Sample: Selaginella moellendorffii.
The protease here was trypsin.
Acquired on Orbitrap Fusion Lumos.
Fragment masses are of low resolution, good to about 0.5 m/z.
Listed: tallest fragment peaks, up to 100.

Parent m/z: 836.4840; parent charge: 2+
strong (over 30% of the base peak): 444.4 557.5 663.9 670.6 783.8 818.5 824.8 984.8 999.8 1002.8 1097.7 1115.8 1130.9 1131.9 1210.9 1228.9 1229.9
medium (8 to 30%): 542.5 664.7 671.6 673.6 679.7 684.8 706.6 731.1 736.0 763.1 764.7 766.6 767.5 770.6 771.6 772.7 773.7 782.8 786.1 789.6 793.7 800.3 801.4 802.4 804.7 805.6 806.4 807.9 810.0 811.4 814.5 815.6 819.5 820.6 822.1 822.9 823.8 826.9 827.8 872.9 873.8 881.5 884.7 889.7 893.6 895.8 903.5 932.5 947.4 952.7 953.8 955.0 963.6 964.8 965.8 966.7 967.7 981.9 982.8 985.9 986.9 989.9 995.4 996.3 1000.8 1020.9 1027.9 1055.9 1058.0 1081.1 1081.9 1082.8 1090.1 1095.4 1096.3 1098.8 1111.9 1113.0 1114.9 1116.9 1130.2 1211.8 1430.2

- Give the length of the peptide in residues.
  15 residues long.

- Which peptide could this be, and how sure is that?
  LESLVMDTIILPTVK
Certainty: firm

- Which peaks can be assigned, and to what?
  y4: 444.4
b5: 542.5
y5: 557.5
y6: 670.6
y6 iso1: 671.6
b6: 673.6
b7-H2O: 770.6
y7: 783.8
y8: 884.7
b8: 889.7
b9-H2O: 984.8
b9-H2O iso1: 985.9
y9: 999.8
y9 iso1: 1000.8
b9: 1002.8
b10-H2O: 1097.7
b10-H2O iso1: 1098.8
b10: 1115.8
b10 iso1: 1116.9
y10: 1130.9
y10 iso1: 1131.9
b11-H2O: 1210.9
b11-H2O iso1: 1211.8
b11: 1228.9
y11: 1229.9
y13: 1430.2